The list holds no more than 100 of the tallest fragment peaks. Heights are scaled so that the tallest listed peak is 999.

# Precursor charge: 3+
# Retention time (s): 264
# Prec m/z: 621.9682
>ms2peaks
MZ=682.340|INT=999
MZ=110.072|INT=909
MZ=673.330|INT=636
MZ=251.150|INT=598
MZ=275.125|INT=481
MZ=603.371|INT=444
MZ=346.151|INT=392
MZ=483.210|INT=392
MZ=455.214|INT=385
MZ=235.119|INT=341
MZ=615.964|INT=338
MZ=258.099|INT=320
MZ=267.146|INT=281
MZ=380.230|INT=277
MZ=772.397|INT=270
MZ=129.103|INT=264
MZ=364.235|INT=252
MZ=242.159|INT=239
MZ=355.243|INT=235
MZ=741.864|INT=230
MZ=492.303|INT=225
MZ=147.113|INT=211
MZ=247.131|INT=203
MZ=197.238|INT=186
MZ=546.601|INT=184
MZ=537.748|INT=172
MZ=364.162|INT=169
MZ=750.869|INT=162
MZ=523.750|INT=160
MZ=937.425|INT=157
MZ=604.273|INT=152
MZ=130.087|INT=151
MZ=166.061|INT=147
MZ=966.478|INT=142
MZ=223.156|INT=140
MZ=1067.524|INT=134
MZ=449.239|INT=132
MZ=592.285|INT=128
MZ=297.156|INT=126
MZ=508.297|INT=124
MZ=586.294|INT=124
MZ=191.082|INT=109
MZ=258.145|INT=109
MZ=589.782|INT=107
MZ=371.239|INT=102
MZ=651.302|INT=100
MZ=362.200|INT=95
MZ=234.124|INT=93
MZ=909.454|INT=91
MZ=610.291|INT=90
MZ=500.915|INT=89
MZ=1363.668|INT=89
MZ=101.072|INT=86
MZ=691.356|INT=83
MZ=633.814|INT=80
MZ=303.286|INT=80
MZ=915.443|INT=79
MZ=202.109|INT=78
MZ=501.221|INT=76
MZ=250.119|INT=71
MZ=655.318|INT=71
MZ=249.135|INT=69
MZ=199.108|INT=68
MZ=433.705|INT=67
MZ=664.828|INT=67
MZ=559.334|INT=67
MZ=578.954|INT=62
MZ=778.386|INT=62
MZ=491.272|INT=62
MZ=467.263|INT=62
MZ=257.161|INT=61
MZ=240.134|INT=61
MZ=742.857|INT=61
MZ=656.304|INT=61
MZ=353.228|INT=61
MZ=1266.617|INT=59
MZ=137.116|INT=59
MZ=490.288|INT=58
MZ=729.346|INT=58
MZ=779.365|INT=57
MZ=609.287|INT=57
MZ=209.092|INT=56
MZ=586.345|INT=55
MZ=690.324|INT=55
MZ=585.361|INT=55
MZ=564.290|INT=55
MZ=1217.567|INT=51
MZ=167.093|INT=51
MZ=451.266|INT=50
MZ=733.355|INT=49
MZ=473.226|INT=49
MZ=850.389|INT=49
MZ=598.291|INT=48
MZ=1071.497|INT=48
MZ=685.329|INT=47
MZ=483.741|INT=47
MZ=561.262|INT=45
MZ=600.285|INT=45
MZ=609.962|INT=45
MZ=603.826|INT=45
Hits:
- EPHHPAQTGHVSHSSQK, almost certain
Theoretical neutral mass: 1862.8772 Da
Error: +3.0 ppm
Share of listed intensity explained: 58%
Species: Homo sapiens
Precursor neutral mass: 1862.883 Da
What each peak is: 101.072 is Q immonium, 110.072 is H immonium, 129.103 is y1-H2O+, 130.087 is y1-NH3+, 147.113 is y1+, 199.108 is a2+, 209.092 is b2-H2O+, 235.119 is internal PH, 247.131 is internal HH-CO, 257.161 is y2-H2O+, 258.145 is y2-NH3+, 275.125 is internal HH, 297.156 is internal PAQ, 346.151 is b3-H2O+, 362.200 is y3+, 364.162 is b3+, 449.239 is y4+, 473.226 is a4+, 483.210 is b4-H2O+, 483.741 is y9++, 500.915 is y14+++, 501.221 is b4+, 537.748 is b10-H2O++, 546.601 is y15+++, 578.954 is y16+++, 586.294 is y5+, 589.782 is y11-NH3++, 592.285 is internal PAQTGH, 598.291 is y11++, 615.964 is p-H2O+++, 633.814 is y12++, 651.302 is b6-H2O+, 655.318 is y6-H2O+, 656.304 is y6-NH3+, 673.330 is y6+, 682.340 is y13++, 741.864 is y14-H2O++, 750.869 is y14++, 772.397 is y7+, 779.365 is b7-H2O+, 850.389 is b16-H2O++, 909.454 is y8+, 937.425 is b9-H2O+, 966.478 is y9+, 1067.524 is y10+, 1266.617 is y12+, 1363.668 is y13+

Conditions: Taxon: Homo sapiens. Peptides were generated by digestion with trypsin. Fragmented using HCD.